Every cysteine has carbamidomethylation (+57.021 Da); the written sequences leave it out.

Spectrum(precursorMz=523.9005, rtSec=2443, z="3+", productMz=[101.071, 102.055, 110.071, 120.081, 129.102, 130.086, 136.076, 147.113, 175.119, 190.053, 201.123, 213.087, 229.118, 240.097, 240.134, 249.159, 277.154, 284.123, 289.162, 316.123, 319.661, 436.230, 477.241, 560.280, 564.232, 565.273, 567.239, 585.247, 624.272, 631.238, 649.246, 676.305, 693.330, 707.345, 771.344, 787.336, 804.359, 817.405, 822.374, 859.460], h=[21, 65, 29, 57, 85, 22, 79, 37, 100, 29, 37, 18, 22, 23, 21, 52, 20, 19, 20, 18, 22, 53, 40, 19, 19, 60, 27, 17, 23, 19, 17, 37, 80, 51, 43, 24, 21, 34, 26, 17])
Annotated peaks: y1 175.119; y5 693.330; a1 102.055; y4 565.273; F immonium 120.081; y3 436.230; y5-NH3 676.305; int. VE-CO 201.123; y6 822.374; int. VE 229.118; b2-H2O 240.134; Q immonium 101.071; y6-H2O 804.359; y2 289.162; b5-H2O 631.238; b5-H2O^2+ 316.123; b5-CH4SO 585.247; b5 649.246
Best hit: EKDEM(ox)VEQEFNR (confidence 99%)
Chemical formula: C64H100N18O26S | Explained intensity: 49% | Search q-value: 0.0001 | Precursor neutral mass: 1568.680 Da | Residues the ladder does not order: E1-M5

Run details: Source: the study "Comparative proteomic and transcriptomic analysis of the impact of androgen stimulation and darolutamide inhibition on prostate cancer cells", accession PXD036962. The sample derives from Homo sapiens. Experimental condition: strain: VCaP; material: prostate cancer cell line. Enzyme used for proteolysis: trypsin. Instrument: Q Exactive Plus; fragmentation: HCD.